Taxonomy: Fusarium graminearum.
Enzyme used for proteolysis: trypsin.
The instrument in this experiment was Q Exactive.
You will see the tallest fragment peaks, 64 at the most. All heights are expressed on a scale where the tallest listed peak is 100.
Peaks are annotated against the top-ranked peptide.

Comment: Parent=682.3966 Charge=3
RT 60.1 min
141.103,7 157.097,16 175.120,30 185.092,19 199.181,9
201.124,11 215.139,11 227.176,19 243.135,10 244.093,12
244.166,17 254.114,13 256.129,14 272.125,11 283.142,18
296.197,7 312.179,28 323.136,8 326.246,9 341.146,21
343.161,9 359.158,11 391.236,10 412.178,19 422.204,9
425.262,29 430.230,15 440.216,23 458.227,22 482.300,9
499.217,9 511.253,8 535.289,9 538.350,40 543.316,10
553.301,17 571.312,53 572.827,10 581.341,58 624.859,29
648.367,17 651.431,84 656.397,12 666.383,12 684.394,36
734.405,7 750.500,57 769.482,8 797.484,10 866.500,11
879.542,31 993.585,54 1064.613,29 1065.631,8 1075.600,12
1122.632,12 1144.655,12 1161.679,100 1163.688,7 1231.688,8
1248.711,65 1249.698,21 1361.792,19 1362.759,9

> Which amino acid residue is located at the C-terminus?
Arginine (R).

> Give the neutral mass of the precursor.
Taking the proton mass 1.00728 off the m/z and then multiplying by 3 gives 2044.168 Da.

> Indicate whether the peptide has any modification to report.
No.

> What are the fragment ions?
y1+ 175.120, y2+ 312.179, y3+ 425.262, y4+ 538.350, y5+ 651.431, y6+ 750.500, y7+ 879.542, y8+ 993.585, y9+ 1064.613, y10+ 1161.679, y10++ 581.341, y11+ 1248.711, y11++ 624.859, y12+ 1361.792, b2+ 185.092, b3+ 272.125, b4+ 359.158, b5+ 458.227, b6+ 571.312, b7+ 684.394, b8+ 797.484, y10-NH3+ 1144.655, y10-NH3++ 572.827, y11-NH3+ 1231.688, b3-H2O+ 254.114, b4-H2O+ 341.146, b5-H2O+ 440.216, b6-H2O+ 553.301, b7-H2O+ 666.383, b9-H2O+ 866.500, a2+ 157.097, a5+ 430.230, a6+ 543.316, a7+ 656.397, a8+ 769.482, internal-LL-CO 199.181, internal-LS 201.124, internal-LL 227.176, internal-NE 244.093, internal-SPA 256.129, internal-PAN 283.142, internal-VLL 326.246, internal-NEV 343.161, internal-PANEV 511.253

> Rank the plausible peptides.
- PSSSVLLLSPANEVLLLHR, 99%

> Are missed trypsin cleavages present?
It has none.